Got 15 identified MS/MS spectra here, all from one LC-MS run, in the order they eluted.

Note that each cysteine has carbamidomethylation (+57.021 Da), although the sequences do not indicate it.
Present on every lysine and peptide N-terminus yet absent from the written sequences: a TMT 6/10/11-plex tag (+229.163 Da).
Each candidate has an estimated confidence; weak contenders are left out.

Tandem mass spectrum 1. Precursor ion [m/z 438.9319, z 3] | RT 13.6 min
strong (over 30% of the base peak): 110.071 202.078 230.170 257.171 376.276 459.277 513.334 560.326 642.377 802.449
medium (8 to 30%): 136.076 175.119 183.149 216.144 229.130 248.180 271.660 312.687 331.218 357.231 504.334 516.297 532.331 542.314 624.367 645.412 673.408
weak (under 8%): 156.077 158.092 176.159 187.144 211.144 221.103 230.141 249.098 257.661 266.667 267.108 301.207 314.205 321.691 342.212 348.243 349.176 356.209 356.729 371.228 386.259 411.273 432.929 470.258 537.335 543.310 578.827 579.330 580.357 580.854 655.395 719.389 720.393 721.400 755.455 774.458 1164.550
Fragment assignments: y1 376.28; y2 513.33; y2(2+) 257.17; y3 642.38; y3(2+) 321.69; y4 755.46; b1 331.22; b2 459.28; b3 560.33; b4 673.41; b5 802.45; b6(2+) 470.26; y3-H2O 624.37; y3-H2O(2+) 312.69; b3-H2O 542.31; b4-H2O 655.40; a3 532.33; a4 645.41; a5 774.46; precursor-H2O(3+) 432.93; int EH-H2O 249.10; int EH 267.11; H immonium 110.07; tag ion 230.17
Candidate: TQTIEHK (99%)
Modifications: only the fixed ones | Theoretical neutral mass: 1313.7709 Da | Precursor error: +2.3 ppm | Observed mass: 1313.774 Da

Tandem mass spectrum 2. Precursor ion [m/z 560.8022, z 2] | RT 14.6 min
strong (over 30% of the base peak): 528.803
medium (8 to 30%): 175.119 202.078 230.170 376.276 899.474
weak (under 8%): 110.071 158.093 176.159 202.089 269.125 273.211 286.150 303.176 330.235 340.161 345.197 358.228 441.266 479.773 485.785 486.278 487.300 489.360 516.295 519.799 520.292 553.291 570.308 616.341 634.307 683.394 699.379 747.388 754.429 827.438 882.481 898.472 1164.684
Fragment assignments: y1 175.12; y2 303.18; y4 487.30; y5 616.34; b1 358.23; b3 634.31; b4 747.39; y1-NH3 158.09; y2-NH3 286.15; y6-CH4SO 699.38; b2-CH4SO 441.27; b3-CH4SO 570.31; b4-CH4SO 683.39; b5-CH4SO 754.43; b6-CH4SO 882.48; a1 330.24; precursor-CH4SO(2+) 528.80; tag ion 230.17
Candidate: QM[Oxidation]EIAQR (90%)
Modifications: oxidation on M2 | Theoretical neutral mass: 1119.5909 Da | Precursor error: -1.0 ppm | Observed mass: 1119.590 Da

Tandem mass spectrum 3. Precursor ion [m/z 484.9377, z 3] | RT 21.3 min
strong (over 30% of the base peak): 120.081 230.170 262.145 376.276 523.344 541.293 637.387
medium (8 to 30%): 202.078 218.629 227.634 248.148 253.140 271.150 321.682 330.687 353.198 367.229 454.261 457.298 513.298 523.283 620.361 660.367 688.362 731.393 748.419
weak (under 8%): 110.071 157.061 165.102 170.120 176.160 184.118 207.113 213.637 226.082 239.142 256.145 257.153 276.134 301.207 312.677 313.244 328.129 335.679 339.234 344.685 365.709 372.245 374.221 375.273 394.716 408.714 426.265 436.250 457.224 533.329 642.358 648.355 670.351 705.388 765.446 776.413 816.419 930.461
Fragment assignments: y1 376.28; y2 523.34; y3 637.39; y4 765.45; b1 367.23; b1(2+) 184.12; b2 454.26; b2(2+) 227.63; b3 541.29; b3(2+) 271.15; b4 688.36; b4(2+) 344.69; b5 816.42; b5(2+) 408.71; b6 930.46; y3-NH3 620.36; y4-NH3 748.42; b2-H2O 436.25; b2-H2O(2+) 218.63; b3-H2O 523.28; b3-H2O(2+) 262.15; b4-H2O 670.35; b4-H2O(2+) 335.68; b6-NH3(2+) 457.22; a1 339.23; a2 426.27; a3 513.30; a4 660.37; int FQ 276.13; H immonium 110.07; F immonium 120.08; tag ion 230.17
Candidate: HSSFQNFK (99%)
Modifications: only the fixed ones | Theoretical neutral mass: 1451.7927 Da | Precursor error: -1.0 ppm | Observed mass: 1451.791 Da

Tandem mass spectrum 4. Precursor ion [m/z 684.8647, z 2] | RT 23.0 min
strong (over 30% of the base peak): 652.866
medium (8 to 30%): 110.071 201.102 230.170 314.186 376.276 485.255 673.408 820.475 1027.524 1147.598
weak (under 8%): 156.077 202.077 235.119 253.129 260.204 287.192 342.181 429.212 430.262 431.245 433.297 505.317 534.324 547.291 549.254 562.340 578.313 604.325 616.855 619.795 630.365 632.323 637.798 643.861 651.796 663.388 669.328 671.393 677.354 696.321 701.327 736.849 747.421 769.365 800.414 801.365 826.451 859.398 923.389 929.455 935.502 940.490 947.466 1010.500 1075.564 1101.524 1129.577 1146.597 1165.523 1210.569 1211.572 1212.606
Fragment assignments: y1 376.28; y2 505.32; y4 673.41; y5 820.48; y6 935.50; b1 287.19; b3 549.25; b4 696.32; b3-CH4SO 485.26; b4-CH4SO 632.32; b6-CH4SO 800.41; b7-CH4SO 929.46; precursor-CH4SO(2+) 652.87; tag ion 230.17
Candidate: GM[Oxidation]DFPAEK (90%)
Modifications: oxidation on M2 | Theoretical neutral mass: 1367.7161 Da | Precursor error: -0.9 ppm | Observed mass: 1367.715 Da

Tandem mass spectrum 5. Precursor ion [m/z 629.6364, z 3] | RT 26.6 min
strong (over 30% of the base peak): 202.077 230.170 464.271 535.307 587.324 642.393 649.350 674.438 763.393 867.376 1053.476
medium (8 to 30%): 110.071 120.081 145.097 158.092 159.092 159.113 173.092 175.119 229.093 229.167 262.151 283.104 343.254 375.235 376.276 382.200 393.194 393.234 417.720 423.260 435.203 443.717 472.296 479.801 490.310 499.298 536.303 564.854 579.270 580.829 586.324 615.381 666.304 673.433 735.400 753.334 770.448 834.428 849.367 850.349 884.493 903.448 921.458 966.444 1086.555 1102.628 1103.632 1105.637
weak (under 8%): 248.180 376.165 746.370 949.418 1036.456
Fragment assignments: y1 175.12; y2 262.15; y3 393.19; y4 579.27; y5 666.30; y6 753.33; y7 867.38; y8 966.44; y9 1053.48; b1 393.23; b2 464.27; b3 535.31; b4 649.35; b5 763.39; b6 834.43; b7 921.46; y1-NH3 158.09; y3-NH3 376.17; y7-H2O 849.37; y7-NH3 850.35; y8-NH3 949.42; y9-NH3 1036.46; b5-NH3 746.37; b7-H2O 903.45; a5 735.40; int NN 229.09; W immonium 159.09; tag ion 230.17
Candidate: YAANNASVNSSWMSR (99%)
Modifications: only the fixed ones | Theoretical neutral mass: 1885.8944 Da | Precursor error: -3.7 ppm | Observed mass: 1885.887 Da

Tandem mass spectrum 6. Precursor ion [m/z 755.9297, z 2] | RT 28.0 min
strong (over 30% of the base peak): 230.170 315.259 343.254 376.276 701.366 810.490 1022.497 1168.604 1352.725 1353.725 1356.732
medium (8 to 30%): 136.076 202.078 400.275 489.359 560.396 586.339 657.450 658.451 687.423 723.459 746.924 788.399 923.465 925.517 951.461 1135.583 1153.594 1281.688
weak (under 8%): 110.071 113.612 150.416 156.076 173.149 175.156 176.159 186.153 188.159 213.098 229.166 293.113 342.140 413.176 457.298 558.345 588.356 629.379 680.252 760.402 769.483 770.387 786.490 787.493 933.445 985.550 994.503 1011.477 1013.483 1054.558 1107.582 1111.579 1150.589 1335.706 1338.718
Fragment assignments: y1 376.28; y2 489.36; y3 560.40; y4 723.46; y5 810.49; y6 925.52; y7 1054.56; y8 1111.58; y9 1168.60; b1 343.25; b2 400.28; b3 457.30; b4 586.34; b5 701.37; b6 788.40; b7 951.46; b8 1022.50; b9 1135.58; y9-H2O 1150.59; b6-H2O 770.39; b7-H2O 933.45; a1 315.26; a4 558.35; a6 760.40; a7 923.47; a8 994.50; a9 1107.58; precursor-H2O(2+) 746.92; Y immonium 136.08; tag ion 230.17
Candidate: IGGEDSYAIK (99%)
Modifications: only the fixed ones | Theoretical neutral mass: 1509.8445 Da | Precursor error: +0.3 ppm | Observed mass: 1509.845 Da

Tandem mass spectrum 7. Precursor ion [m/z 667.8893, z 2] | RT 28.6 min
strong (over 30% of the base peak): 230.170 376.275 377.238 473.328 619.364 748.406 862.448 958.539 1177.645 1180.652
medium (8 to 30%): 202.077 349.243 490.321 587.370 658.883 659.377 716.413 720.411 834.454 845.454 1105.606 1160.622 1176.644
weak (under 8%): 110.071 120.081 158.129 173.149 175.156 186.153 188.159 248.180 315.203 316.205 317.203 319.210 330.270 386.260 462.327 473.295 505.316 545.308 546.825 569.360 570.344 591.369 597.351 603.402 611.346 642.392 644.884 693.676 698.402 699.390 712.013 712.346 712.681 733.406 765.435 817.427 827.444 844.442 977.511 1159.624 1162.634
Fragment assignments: y1 376.28; y2 473.33; y3 587.37; y4 716.41; y5 845.45; y6 958.54; b1 377.24; b2 490.32; b3 619.36; b4 748.41; b5 862.45; y3-H2O 569.36; y3-NH3 570.34; y4-H2O 698.40; y4-NH3 699.39; y5-H2O 827.44; b5-H2O 844.44; a1 349.24; a2 462.33; a3 591.37; a4 720.41; a5 834.45; precursor-H2O(2+) 658.88; precursor-NH3(2+) 659.38; F immonium 120.08; tag ion 230.17
Candidate: FLEENPK (99%)
Modifications: only the fixed ones | Theoretical neutral mass: 1333.7647 Da | Precursor error: -0.5 ppm | Observed mass: 1333.764 Da

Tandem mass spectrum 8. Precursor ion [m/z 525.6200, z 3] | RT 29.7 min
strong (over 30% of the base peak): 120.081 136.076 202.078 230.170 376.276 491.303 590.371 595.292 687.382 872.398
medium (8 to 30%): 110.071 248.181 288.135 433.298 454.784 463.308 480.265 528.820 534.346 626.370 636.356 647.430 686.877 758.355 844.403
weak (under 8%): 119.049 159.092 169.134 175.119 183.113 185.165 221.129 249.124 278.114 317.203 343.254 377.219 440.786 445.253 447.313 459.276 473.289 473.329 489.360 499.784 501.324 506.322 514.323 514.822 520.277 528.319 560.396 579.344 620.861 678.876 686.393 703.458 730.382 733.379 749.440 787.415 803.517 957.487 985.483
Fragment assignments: y1 376.28; y2 491.30; y3 590.37; y4 703.46; b1 317.20; b2 480.27; b3 595.29; b4 758.36; b5 872.40; b6 985.48; y2-H2O 473.29; a5 844.40; a6 957.49; int YN 278.11; Y immonium 136.08; tag ion 230.17
Candidate: SYDYNLVDK (99%)
Modifications: only the fixed ones | Theoretical neutral mass: 1573.8394 Da | Precursor error: -0.8 ppm | Observed mass: 1573.838 Da

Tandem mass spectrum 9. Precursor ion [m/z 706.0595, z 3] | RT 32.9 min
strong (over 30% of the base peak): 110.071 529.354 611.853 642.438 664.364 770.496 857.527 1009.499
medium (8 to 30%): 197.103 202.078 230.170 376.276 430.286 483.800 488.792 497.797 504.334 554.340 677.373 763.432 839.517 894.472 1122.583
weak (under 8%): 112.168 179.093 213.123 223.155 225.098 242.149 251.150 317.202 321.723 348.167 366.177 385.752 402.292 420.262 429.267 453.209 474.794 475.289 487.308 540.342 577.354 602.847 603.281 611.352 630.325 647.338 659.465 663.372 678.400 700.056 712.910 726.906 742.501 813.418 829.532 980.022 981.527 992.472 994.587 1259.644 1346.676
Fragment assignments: y1 376.28; y2 504.33; y3 664.36; y4 763.43; y5 894.47; y6 1009.50; y7 1122.58; y8 1259.64; y8(2+) 630.33; y9 1346.68; b1 317.20; b2 430.29; b3 529.35; b4 642.44; b5 770.50; b6 857.53; b7 994.59; b7(2+) 497.80; b8(2+) 554.34; b9(2+) 611.85; b10(2+) 677.37; b11(2+) 726.91; y2-NH3 487.31; y3-NH3 647.34; y6-NH3 992.47; b6-H2O 839.52; b7-H2O(2+) 488.79; b9-H2O(2+) 602.85; a2 402.29; a5 742.50; a6 829.53; precursor-H2O(3+) 700.06; int SH-CO 197.10; int HL-CO 223.16; int SH 225.10; int LQ 242.15; int HL 251.15; int HLD 366.18; int SHLD 453.21; H immonium 110.07; tag ion 230.17
Candidate: SIVLQSHLDMVCQK (99%)
Modifications: only the fixed ones | Theoretical neutral mass: 2115.1586 Da | Precursor error: -0.9 ppm | Observed mass: 2115.157 Da

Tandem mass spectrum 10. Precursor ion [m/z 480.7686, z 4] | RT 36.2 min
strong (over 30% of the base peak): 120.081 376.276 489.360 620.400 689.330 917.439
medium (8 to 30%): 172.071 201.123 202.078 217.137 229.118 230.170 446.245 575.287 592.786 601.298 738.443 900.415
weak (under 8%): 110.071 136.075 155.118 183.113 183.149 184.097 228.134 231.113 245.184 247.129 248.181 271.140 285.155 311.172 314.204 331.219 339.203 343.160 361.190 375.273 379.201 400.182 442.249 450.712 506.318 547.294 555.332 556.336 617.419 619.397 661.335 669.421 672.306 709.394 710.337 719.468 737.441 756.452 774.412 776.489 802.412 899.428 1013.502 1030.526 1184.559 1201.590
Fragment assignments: y1 376.28; y2 489.36; y2(2+) 245.18; y3 620.40; y4 719.47; y5 776.49; b1 331.22; b2 446.25; b3 575.29; b4 689.33; b5 802.41; b6 917.44; b7 1030.53; b9 1201.59; b4-NH3 672.31; b6-H2O 899.43; b6-NH3 900.42; b7-NH3 1013.50; b9-NH3 1184.56; a3 547.29; a4 661.34; int NG 172.07; int ID-CO 201.12; int NI 228.13; int ID 229.12; int NGV 271.14; int LNG 285.16; int NID 343.16; int DLNG 400.18; tag ion 230.17
Candidate: TDENIDLNGVMLK (99%)
Modifications: only the fixed ones | Theoretical neutral mass: 1919.0440 Da | Precursor error: +0.7 ppm | Observed mass: 1919.045 Da

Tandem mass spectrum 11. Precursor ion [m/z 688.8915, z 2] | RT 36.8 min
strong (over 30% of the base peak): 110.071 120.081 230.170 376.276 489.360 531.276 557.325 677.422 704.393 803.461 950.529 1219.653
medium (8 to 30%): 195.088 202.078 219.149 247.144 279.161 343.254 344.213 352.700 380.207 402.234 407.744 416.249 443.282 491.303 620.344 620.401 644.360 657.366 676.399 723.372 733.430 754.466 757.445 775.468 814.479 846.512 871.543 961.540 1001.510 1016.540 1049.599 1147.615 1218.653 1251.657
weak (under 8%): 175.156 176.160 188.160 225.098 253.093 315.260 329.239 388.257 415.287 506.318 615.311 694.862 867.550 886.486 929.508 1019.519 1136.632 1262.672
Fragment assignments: y1 376.28; y2 491.30; y3 620.34; y4 733.43; y5 846.51; y6 961.54; b1 416.25; b2 531.28; b3 644.36; b4 757.45; b5 886.49; b6 1001.51; a1 388.26; tag ion 230.17
Candidate: WDLIEDK (99%)
Modifications: only the fixed ones | Theoretical neutral mass: 1375.7753 Da | Precursor error: -5.0 ppm | Observed mass: 1375.768 Da
Likely co-fragmented peptide: NVNFVFVSDHGMIK, 3+, precursor 689.05. Ions: b2 443.28; y2 489.36; b3 557.33; y3 620.40; y4 677.42; b4 704.39; b5 803.46; y5 814.48; y6 929.51; b6 950.53; y7 1016.54; b7 1049.60; b8 1136.63; b9 1251.66; y9 1262.67

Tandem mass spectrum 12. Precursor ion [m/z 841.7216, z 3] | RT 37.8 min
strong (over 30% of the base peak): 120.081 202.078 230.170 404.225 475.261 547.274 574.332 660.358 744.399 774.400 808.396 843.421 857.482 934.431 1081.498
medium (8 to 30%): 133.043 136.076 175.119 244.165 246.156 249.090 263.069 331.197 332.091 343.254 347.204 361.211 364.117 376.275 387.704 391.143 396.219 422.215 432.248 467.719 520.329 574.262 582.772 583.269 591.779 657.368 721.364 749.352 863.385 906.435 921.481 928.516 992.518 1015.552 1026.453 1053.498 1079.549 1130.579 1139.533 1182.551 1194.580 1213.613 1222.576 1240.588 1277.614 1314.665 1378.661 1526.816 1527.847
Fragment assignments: y1 175.12; y2 246.16; y3 347.20; y4 404.23; y5 475.26; y6 574.33; y7 721.36; y8 808.40; y9 921.48; y10 992.52; y11 1079.55; y12 1194.58; b1 361.21; b2 432.25; b3 547.27; b4 660.36; b5 774.40; b6 934.43; b7 1081.50; b8 1182.55; y7-CH4SO 657.37; y8-CH4SO 744.40; y9-CH4SO 857.48; y10-CH4SO 928.52; y11-CH4SO 1015.55; y12-CH4SO 1130.58; y13-CH4SO 1277.61; y14-CH4SO 1378.66; a6 906.44; a7 1053.50; int TM[Oxidation] 249.09; int M[Oxidation]D 263.07; int TM[Oxidation]D 364.12; F immonium 120.08; C(cam) immonium 133.04; tag ion 230.17
Candidate: MADLNCFTM[Oxidation]DSALSM[Oxidation]VAGTAR (99%)
Modifications: oxidation on M9 and oxidation on M15 | Theoretical neutral mass: 2522.1476 Da | Precursor error: -1.9 ppm | Observed mass: 2522.143 Da

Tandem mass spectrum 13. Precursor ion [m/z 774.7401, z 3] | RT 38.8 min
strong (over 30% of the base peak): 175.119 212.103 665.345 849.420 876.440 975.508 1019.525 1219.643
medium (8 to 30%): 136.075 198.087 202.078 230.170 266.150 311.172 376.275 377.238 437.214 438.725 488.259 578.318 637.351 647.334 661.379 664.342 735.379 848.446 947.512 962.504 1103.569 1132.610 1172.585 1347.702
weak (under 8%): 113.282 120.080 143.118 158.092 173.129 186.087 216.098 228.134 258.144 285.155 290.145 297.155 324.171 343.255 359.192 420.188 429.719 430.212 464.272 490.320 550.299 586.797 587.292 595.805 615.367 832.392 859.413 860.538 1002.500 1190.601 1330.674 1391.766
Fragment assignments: y1 175.12; y2 290.15; y3 437.21; y4 550.30; y5 664.34; y6 735.38; y7 849.42; y8 962.50; y9 1019.53; y10 1132.61; y11 1219.64; y12 1347.70; b1 377.24; b2 464.27; b3 578.32; b4 665.35; b6 876.44; b7 975.51; b8 1103.57; b9 1190.60; y1-NH3 158.09; y3-NH3 420.19; y7-NH3 832.39; y9-NH3 1002.50; y12-NH3 1330.67; b4-H2O 647.33; b6-NH3 859.41; b9-H2O 1172.59; a4 637.35; a6 848.45; a7 947.51; int NA 186.09; int QS-H2O 198.09; int PN 212.10; int QS 216.10; int VQ 228.13; int SIG 258.14; int GIN 285.16; int PNV 311.17; F immonium 120.08; tag ion 230.17
Candidate: FSNSPNVQSIGINANIFDR (99%)
Modifications: only the fixed ones | Theoretical neutral mass: 2321.1967 Da | Precursor error: +0.8 ppm | Observed mass: 2321.198 Da

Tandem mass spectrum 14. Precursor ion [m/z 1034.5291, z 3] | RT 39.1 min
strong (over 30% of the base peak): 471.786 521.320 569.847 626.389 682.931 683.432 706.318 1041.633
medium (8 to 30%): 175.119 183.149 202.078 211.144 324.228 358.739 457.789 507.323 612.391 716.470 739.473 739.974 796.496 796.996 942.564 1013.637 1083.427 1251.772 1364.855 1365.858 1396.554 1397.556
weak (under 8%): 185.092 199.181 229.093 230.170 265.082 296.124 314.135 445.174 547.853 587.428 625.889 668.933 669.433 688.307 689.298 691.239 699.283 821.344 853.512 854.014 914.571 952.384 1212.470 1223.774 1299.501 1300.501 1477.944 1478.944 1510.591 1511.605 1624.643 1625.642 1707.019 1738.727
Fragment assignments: y1 175.12; y6 706.32; y7 821.34; y8 952.38; y9 1083.43; y10 1212.47; y11 1299.50; y12 1396.55; y13 1510.59; y14 1624.64; b1 587.43; b2 716.47; b2(2+) 358.74; b4 942.56; b4(2+) 471.79; b5 1041.63; b5(2+) 521.32; b6(2+) 569.85; b7 1251.77; b7(2+) 626.39; b8 1364.86; b8(2+) 682.93; b9 1477.94; b9(2+) 739.47; b10(2+) 796.50; b11(2+) 853.51; y6-H2O 688.31; y6-NH3 689.30; a4 914.57; a5 1013.64; a7 1223.77; int PI-CO 183.15; int PS 185.09; int PI 211.14; int NN 229.09; int PSE-H2O 296.12; int PSE 314.14; int PIL 324.23; int PSEM 445.17; int PSEMMD 691.24; tag ion 230.17; b8(2+)+i 683.43; b9(2+)+i 739.97; b10(2+)+i 797.00; b11(2+)+i 854.01; y11+i 1300.50; b8+i 1365.86; y12+i 1397.56; b9+i 1478.94; y13+i 1511.61; y14+i 1625.64
Candidate: KEPEVPILINNPSEMMDPSTMDR (99%)
Modifications: only the fixed ones | Theoretical neutral mass: 3100.5649 Da | Precursor error: +0.2 ppm | Observed mass: 3100.565 Da

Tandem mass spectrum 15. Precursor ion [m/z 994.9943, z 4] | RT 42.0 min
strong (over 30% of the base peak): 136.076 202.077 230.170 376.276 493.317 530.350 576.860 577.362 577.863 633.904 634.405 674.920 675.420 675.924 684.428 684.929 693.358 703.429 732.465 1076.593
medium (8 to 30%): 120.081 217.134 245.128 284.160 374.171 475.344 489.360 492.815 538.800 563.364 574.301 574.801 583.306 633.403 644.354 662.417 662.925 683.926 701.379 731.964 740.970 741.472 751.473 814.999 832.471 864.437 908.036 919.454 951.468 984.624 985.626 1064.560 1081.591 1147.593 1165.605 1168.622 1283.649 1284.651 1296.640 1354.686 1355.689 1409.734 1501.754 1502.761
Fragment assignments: y1 376.28; y2 475.34; y5 703.43; y6 832.47; y8 1076.59; y8(2+) 538.80; b4 644.35; b5 701.38; b6 864.44; b7 951.47; b8 1064.56; b9 1165.61; b10 1296.64; b11 1409.73; b9-H2O 1147.59; int PFE 374.17; F immonium 120.08; Y immonium 136.08; tag ion 230.17
Candidate: QNTAGYSLTMINQSTDQFSLEQDVPFEGGNVK (90%)
Modifications: only the fixed ones | Theoretical neutral mass: 3975.9566 Da | Precursor error: -2.1 ppm | Observed mass: 3975.948 Da

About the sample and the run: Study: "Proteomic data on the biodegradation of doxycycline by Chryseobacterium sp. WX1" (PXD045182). The sample comes from Chryseobacterium sp. P567. The sample: strain: WX1; material: cells; time: 24 h; medium: doxycycline degradation medium. The digest was prepared with trypsin. These are HCD spectra acquired on Orbitrap Exploris 480.